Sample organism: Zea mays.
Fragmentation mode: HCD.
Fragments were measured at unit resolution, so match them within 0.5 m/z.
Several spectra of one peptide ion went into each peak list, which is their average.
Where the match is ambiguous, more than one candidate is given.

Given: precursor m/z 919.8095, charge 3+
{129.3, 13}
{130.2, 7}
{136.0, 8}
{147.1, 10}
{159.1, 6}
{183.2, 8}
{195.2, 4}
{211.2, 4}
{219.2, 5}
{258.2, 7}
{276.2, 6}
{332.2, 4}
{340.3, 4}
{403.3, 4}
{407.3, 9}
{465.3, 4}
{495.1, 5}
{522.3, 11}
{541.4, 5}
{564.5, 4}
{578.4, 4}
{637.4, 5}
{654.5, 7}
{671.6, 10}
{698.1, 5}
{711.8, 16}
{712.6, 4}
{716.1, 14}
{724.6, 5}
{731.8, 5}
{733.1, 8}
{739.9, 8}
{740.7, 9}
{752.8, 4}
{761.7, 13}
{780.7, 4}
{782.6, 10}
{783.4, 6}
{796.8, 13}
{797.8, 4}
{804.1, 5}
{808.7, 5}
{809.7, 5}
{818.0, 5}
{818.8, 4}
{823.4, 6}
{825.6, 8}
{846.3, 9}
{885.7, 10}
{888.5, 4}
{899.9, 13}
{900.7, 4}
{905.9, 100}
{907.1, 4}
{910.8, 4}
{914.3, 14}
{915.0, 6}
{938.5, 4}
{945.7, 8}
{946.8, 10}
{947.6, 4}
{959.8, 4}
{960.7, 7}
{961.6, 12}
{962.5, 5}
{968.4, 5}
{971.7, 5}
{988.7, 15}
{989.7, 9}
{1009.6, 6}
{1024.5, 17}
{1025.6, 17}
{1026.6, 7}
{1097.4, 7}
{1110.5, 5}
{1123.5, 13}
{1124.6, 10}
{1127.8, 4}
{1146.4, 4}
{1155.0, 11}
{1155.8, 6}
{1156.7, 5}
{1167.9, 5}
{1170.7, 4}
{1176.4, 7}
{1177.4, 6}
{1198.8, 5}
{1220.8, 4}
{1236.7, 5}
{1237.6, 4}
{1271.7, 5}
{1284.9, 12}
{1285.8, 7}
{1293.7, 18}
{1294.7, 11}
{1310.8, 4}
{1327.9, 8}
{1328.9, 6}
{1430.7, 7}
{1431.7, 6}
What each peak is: 136.0 [immonium Y], 147.1 [y1], 159.1 [immonium W], 258.2 [y2-H2O], 276.2 [y2], 407.3 [y3], 522.3 [y4], 637.4 [y5], 716.1 [y12++], 733.1 [b12++], 761.7 [b13++], 818.0 [b14++], 823.4 [y6], 825.6 [b7], 885.7 [y15++], 960.7 [a8], 971.7 [b8-NH3], 988.7 [b8], 989.7 [b8 isotope], 1024.5 [y8], 1123.5 [y9], 1124.6 [y9 isotope], 1198.8 [b10], 1236.7 [y10], 1237.6 [y10 isotope], 1293.7 [y11], 1294.7 [y11 isotope], 1310.8 [b11-NH3], 1327.9 [b11], 1328.9 [b11 isotope], 1430.7 [y12], 1431.7 [y12 isotope]
Leading candidate: RGIRTLKYPIEHGIVSNWDDMEK [0.99]
Share of listed intensity explained: 34%
Bond coverage: 14 of 22
Stretches of unproven order: R1-K7, P9-I10, S16-N17